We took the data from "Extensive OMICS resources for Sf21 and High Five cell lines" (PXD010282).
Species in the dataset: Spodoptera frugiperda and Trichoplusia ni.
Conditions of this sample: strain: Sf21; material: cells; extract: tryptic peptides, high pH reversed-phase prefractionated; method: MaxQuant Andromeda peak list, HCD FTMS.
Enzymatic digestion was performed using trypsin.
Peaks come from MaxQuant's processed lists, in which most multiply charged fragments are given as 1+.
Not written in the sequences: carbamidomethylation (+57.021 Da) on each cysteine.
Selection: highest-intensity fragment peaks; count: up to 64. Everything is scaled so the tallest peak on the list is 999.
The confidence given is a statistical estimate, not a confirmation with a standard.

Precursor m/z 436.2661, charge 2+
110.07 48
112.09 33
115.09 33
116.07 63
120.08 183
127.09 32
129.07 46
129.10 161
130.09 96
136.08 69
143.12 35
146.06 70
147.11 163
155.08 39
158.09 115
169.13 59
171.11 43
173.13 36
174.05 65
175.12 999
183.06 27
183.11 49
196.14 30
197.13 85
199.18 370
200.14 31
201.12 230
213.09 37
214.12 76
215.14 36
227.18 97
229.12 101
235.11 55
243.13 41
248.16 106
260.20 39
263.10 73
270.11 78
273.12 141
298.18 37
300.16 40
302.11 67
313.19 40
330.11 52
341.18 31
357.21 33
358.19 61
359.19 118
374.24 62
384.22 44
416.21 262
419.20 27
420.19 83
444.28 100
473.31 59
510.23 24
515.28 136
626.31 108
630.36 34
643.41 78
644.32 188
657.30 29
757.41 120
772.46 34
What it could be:
#1 VEAVVNIK 95%
Mods: none; Chemical formula: C39H70N10O12; Precursor error: +0.2 ppm; Matched intensity: 18%; Backbone bonds with an ion: 7 of 7; Precursor neutral mass: 870.518 Da
Interpreted peaks: 129.10 is y1-H2O+, 130.09 is y1-NH3+, 147.11 is y1+, 201.12 is a2+, 229.12 is b2+, 260.20 is y2+, 300.16 is b3+, 357.21 is y3-NH3+, 374.24 is y3+, 473.31 is y4+, 643.41 is y6+, 772.46 is y7+